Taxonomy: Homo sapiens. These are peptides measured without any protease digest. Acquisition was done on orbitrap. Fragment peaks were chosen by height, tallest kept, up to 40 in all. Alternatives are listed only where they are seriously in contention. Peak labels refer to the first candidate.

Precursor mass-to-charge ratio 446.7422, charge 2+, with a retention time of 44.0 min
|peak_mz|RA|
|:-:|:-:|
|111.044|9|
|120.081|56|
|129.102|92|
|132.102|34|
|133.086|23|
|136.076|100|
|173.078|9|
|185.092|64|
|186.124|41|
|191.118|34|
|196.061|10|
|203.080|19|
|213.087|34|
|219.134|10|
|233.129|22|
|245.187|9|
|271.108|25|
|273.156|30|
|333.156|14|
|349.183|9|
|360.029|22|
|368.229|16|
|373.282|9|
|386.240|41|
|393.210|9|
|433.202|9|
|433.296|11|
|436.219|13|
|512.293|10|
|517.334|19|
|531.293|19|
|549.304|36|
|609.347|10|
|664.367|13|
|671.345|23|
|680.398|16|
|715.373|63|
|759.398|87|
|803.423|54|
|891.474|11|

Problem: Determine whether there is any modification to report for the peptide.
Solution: No reportable modification.

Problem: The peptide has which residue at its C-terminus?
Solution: Leucine or isoleucine [L/I].

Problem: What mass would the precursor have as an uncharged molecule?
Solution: 891.470 Da; that is (m/z − 1.00728) times 2.

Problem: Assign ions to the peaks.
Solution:
y1 +I	132.10
y2 +L	245.19
y3 +K	373.28
y5 +SG	517.33
y6 +Y	680.40
b2 +DP	213.09
a2	185.09
int. SGK	273.16
int. SGKL	386.24
int. YSGK	436.22
immonium Y	136.08

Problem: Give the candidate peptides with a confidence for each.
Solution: {"DPYSGKLI": "98%"}

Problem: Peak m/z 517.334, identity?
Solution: The peak at m/z 517.334 comes from y5, that is, the last 5 residues (SGKLI), charge 1+.